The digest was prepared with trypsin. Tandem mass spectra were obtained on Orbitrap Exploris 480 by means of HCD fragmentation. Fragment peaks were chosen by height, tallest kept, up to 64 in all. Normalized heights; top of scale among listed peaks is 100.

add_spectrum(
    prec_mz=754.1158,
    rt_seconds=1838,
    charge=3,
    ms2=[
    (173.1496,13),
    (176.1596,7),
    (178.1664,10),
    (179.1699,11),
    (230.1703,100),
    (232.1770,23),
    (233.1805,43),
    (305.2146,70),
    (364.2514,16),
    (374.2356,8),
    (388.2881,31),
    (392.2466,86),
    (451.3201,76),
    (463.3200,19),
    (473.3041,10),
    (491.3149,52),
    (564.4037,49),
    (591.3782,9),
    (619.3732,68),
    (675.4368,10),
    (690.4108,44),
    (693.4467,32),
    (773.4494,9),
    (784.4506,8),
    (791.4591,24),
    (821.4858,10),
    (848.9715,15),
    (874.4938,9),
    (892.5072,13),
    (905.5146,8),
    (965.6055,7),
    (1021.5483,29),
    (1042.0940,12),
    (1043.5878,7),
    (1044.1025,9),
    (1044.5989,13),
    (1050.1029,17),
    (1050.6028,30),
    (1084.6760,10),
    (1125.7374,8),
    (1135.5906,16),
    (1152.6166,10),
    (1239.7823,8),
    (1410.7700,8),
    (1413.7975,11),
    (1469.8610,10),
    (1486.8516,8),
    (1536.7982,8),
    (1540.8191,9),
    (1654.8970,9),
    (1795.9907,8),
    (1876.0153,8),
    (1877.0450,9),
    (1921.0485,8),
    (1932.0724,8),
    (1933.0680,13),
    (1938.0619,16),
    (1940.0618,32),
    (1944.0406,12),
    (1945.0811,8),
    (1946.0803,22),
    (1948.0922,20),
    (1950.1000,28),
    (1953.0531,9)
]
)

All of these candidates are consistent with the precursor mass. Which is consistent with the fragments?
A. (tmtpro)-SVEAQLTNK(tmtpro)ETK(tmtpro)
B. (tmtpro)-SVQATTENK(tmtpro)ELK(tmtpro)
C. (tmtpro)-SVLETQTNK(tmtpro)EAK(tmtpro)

Choice B ((tmtpro)-SVQATTENK(tmtpro)ELK(tmtpro)). The b and y ion matches total 4 for A, 16 for B and 4 for C.

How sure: firm, 99%
Explained peaks: whole tag = 305.2146 | a1 = 364.2514 | b1 = 392.2466 | y1 = 451.3201 | a2 = 463.3200 | b2-H2O = 473.3041 | b2 = 491.3149 | y2 = 564.4037 | a3 = 591.3782 | b3 = 619.3732 | y3-H2O = 675.4368 | b4 = 690.4108 | y3 = 693.4467 | b5-H2O = 773.4494 | b9 2+ = 784.4506 | b5 = 791.4591 | y9 2+ = 821.4858 | b10 2+ = 848.9715 | b6-H2O = 874.4938 | b6 = 892.5072 | b11 2+ = 905.5146 | b7 = 1021.5483 | b8 = 1135.5906 | y5 = 1239.7823